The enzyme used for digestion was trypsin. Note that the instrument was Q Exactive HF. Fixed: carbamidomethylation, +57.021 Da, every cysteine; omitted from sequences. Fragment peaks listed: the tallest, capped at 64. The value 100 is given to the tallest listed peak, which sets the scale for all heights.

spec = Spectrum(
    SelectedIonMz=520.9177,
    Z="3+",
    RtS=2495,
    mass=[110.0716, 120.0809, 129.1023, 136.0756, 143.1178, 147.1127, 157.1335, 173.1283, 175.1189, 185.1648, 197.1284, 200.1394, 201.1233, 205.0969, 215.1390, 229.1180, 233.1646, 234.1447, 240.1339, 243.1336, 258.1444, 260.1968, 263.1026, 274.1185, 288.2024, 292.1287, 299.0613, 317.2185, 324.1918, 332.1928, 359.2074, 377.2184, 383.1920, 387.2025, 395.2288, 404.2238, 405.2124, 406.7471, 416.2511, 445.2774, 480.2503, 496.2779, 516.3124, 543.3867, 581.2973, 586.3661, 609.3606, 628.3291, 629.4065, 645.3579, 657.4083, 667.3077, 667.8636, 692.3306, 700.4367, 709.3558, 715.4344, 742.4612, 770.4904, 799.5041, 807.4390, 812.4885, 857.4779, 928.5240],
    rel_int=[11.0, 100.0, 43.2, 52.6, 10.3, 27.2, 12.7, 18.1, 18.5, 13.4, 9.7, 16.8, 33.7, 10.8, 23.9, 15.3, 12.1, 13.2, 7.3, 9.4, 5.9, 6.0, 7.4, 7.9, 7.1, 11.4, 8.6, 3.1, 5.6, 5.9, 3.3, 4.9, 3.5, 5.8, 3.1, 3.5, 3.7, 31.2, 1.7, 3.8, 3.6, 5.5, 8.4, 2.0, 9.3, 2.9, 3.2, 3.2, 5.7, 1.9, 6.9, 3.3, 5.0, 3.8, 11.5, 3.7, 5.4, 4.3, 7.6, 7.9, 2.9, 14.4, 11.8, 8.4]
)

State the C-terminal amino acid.
Lysine, i.e. K.

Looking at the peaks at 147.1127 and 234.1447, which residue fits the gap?
The difference is 87.0320, which corresponds to serine (S), residue mass 87.0320.

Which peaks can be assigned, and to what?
{"y(1) +K": 147.11, "y(2) +S": 234.14, "y(4) +M[Oxidation]V": 480.25, "y(5) +T": 581.30, "y(6) +Q": 709.36, "b(2) +FG": 205.10, "b(3) +S": 292.13, "b(4) +L": 405.21, "b(6) +FD": 667.31, "y(1)-18": 129.10, "y(4)-64": 416.25, "y(6)-64": 645.36, "y(6)-17": 692.33, "b(3)-18": 274.12, "b(4)-18": 387.20, "a(4)": 377.22, "int GSL-18": 240.13, "int GSL": 258.14, "F immonium": 120.08}

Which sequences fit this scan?
FGSLFDANQTM[Oxidation]VSK
P(correct): 99%